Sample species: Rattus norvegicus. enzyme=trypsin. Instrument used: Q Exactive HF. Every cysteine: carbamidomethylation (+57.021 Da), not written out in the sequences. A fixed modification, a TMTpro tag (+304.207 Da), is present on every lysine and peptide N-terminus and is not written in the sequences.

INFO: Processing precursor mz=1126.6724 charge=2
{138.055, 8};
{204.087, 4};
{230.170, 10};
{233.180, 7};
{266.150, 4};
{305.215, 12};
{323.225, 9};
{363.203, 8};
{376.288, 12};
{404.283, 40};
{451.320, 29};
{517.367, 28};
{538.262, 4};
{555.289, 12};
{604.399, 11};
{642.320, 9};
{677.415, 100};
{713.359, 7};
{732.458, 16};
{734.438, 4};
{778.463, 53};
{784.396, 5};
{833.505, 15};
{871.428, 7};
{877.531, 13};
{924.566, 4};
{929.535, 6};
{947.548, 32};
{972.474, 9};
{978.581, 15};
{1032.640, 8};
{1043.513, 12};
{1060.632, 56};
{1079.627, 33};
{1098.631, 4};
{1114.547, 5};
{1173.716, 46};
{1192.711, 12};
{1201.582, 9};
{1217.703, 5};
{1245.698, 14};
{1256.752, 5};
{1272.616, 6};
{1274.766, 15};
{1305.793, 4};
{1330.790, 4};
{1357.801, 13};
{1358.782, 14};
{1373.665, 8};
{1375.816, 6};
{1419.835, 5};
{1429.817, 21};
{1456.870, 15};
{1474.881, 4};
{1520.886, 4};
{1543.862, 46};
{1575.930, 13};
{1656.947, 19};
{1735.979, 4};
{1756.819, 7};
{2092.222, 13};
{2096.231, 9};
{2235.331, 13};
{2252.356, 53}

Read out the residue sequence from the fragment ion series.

The precursor is at m/z 1126.6724, its charge is 2+, and its neutral mass is 2251.330 Da.

Beginning at water plus a proton (19.018), read the y ions from the C-terminus:
y1 451.320: +432.302 = K(+304.21)
y3 677.415: +226.095 = perhaps E + P (order unknown)
y4 778.463: +101.048 = T
y5 877.531: +99.068 = V
y6 978.581: +101.050 = T
y7 1079.627: +101.046 = T
y8 1192.711: +113.084 = L/I
y9 1305.793: +113.082 = L/I
y10 1419.835: +114.042 = N
y11 1520.886: +101.051 = T
y13 1735.979: +215.093 = perhaps N + T, or Q + S (order unknown)
Subtracting the last y ion from MH+: 516.36 = perhaps L/I + V, after taking off the terminal +304.21 (order unknown)

The b series is read from the N-terminus and starts from a proton (1.007):
b1 404.283: +403.276 = V with the terminal +304.21
b2 517.367: +113.084 = L/I
b3 604.399: +87.032 = S
b4 732.458: +128.059 = Q
b5 833.505: +101.047 = T
b6 947.548: +114.043 = N
b7 1060.632: +113.084 = L/I
b8 1173.716: +113.084 = L/I
b9 1274.766: +101.050 = T
b10 1375.816: +101.050 = T
b11 1474.881: +99.065 = V
b12 1575.930: +101.049 = T
MH+ minus water minus the last b ion: 658.40 = residues not identified by this step

Partial sequence: VLSQTNLLTTVT[gap 226.095]K. Any L could be I.

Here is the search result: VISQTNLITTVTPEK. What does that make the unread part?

Gap 226.095 -> PE (226.095)
Peptide mass: 2251.328 Da (calculated).

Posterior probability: 0.99
Explained peaks: y3 677.415 | b7 1060.632 | y4 778.463 | b8 1173.716 | b1 404.283 | y7 1079.627 | b6 947.548 | y1 451.320 | b2 517.367 | b4 732.458 | y6 978.581 | b9 1274.766 | b5 833.505 | b11-H2O 1456.870 | b10-NH3 1358.782 | b10-H2O 1357.801 | b12 1575.930 | y5 877.531 | a1 376.288 | tag ion 305.215 | y8 1192.711 | b3 604.399 | a7 1032.640 | b6-H2O 929.535 | b10 1375.816 | y10 1419.835 | b9-H2O 1256.752 | y11 1520.886 | y9 1305.793 | y13 1735.979 | b11 1474.881